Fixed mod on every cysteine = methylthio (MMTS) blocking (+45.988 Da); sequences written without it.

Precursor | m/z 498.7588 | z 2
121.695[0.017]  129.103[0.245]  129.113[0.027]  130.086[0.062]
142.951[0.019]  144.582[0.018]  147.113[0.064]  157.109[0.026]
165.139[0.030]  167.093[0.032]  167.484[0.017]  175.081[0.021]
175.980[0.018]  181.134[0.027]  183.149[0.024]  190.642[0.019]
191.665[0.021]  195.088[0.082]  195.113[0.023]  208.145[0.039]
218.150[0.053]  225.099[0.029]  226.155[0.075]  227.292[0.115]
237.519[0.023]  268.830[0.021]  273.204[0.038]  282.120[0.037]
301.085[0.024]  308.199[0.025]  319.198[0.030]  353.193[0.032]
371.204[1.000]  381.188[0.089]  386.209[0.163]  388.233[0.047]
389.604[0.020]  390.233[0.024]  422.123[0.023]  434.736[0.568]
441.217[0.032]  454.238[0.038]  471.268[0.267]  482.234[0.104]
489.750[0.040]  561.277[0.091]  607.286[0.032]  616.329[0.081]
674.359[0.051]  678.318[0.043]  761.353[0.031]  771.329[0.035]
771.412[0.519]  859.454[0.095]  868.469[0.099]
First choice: HGSVPEATAK
Posterior probability: 0.99
Mods: none
Calculated monoisotopic mass: 995.5036 Da
Explained intensity: 22%
Cleavages seen: 8 of 9
Observed mass: 995.503 Da
Marked peaks: y1-18 at 129.103 | y1-17 at 130.086 | y1 at 147.113 | a2 at 167.093 | b2 at 195.088 | y2 at 218.150 | b3 at 282.120 | y3 at 319.198 | a4 at 353.193 | b4 at 381.188 | y4 at 390.233 | precursor-18^2 at 489.750 | b6 at 607.286 | y6 at 616.329 | b7 at 678.318 | b8-18 at 761.353 | y9 at 859.454

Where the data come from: Sample source (organism): Arabidopsis thaliana. Recorded for this sample: strain: Col-0; material: seedlings, 7-day-old; extract: streptavidin pull-down of biotinylated proteins, on-bead trypsin digest. Digestion enzyme: trypsin. Instrument: Orbitrap Exploris 480, HCD.